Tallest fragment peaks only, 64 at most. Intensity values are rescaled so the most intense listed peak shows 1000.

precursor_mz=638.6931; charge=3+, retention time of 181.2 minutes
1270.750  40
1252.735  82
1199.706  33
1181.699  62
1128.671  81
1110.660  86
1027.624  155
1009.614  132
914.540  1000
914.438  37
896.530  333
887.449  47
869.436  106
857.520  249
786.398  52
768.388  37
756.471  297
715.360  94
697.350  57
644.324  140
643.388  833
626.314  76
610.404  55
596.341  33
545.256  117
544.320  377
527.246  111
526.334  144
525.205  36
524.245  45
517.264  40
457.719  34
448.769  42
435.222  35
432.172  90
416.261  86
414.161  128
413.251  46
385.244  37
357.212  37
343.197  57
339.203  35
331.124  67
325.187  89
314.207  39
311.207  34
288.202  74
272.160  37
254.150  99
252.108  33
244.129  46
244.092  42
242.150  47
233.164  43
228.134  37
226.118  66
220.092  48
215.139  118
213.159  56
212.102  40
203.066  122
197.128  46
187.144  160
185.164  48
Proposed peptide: SDQTLVAATIGTIVQQIR
Assignment confidence: 0.99
Not ruled out: nothing close
Formula: C82H144N24O28 | Precursor mass error: -0.4 ppm | From protein: uroporphyrinogen-III C-methyltransferase (cobA, Q8KFD7) | Location: 210-227 | Taxon: Chlorobaculum tepidum | Observed mass: 1913.057 Da
Fragment assignments:
1270.750  40 y12+
1252.735  82 y12-H2O+
1199.706  33 y11+
1181.699  62 y11-H2O+
1128.671  81 y10+
1110.660  86 y10-H2O+
1027.624  155 y9+
1009.614  132 y9-H2O+
914.540  1000 y8+
914.438  37 none
896.530  333 y8-H2O+
887.449  47 b9+
869.436  106 b9-H2O+
857.520  249 y7+
786.398  52 b8+
768.388  37 b8-H2O+
756.471  297 y6+
715.360  94 b7+
697.350  57 b7-H2O+
644.324  140 b6+
643.388  833 y5+
626.314  76 b6-H2O+
610.404  55 none
596.341  33 none
545.256  117 b5+
544.320  377 y4+
527.246  111 b5-H2O+
526.334  144 none
525.205  36 none
524.245  45 none
517.264  40 a5+
457.719  34 none
448.769  42 y8-H2O++
435.222  35 none
432.172  90 b4+
416.261  86 y3+
414.161  128 b4-H2O+
413.251  46 none
385.244  37 TLVA internal
357.212  37 AATI internal
343.197  57 QTL internal
339.203  35 none
331.124  67 b3+
325.187  89 QTL-H2O internal
314.207  39 TLV internal
311.207  34 none
288.202  74 y2+
272.160  37 TIG internal
254.150  99 TIG-H2O internal
252.108  33 none
244.129  46 AAT internal
244.092  42 DQ internal
242.150  47 QI internal
233.164  43 none
228.134  37 VQ internal
226.118  66 AAT-H2O internal
220.092  48 none
215.139  118 TL internal
213.159  56 LV internal
212.102  40 none
203.066  122 b2+
197.128  46 TL-H2O internal
187.144  160 TL-CO internal
185.164  48 LV-CO internal

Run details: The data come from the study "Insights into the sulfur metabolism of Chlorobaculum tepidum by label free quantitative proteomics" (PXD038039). This sample is of Chlorobaculum tepidum TLS origin. Sample details: material: whole cell lysate; time: 20 hours post incubation. For digestion, trypsin was used. Frag. method: HCD.